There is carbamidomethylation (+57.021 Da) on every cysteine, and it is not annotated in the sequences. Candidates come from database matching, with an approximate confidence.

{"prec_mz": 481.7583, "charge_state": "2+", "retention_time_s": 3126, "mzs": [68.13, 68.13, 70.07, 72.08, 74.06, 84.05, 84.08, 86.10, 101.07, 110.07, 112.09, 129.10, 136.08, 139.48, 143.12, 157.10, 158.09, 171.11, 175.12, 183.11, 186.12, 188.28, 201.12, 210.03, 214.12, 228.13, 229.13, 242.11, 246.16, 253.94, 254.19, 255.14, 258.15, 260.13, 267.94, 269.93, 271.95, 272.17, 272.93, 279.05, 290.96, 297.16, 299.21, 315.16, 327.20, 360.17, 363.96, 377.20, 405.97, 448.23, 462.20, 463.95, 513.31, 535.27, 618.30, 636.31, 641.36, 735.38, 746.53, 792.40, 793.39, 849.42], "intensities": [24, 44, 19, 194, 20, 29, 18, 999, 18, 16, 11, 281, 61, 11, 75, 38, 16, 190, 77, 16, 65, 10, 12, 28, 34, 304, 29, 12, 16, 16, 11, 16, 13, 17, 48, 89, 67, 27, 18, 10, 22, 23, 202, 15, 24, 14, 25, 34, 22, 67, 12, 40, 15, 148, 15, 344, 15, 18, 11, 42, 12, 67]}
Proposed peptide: LGGVTSAMAR
Match probability: 99%
Molecular formula: C39H71N13O13S; Monoisotopic mass: 961.5015 Da; Intensity explained: 80%; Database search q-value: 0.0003; Measured neutral mass: 961.502 Da
Ion assignments: 175.12 = y1 | 246.16 = y2 | 377.20 = y3 | 448.23 = y4 | 535.27 = y5 | 636.31 = y6 | 735.38 = y7 | 792.40 = y8 | 849.42 = y9 | 171.11 = b2 | 228.13 = b3 | 327.20 = b4 | 158.09 = y1-NH3 | 229.13 = y2-NH3 | 360.17 = y3-NH3 | 618.30 = y6-H2O | 143.12 = a2 | 299.21 = a4 | 129.10 = GV-CO internal | 157.10 = GV internal | 183.11 = VT-H2O internal | 201.12 = VT internal | 214.12 = GGV internal | 242.11 = TSA-H2O internal | 258.15 = GVT internal | 260.13 = TSA internal | 315.16 = GGVT internal | 72.08 = imm V | 74.06 = imm T | 86.10 = imm L/I | 112.09 = imm R-NH3

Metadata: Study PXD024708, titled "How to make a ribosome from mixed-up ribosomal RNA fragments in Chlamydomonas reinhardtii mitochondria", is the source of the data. The sample originates from Chlamydomonas reinhardtii. The peptides come from proteins digested with trypsin. Instrument for these spectra: Q Exactive.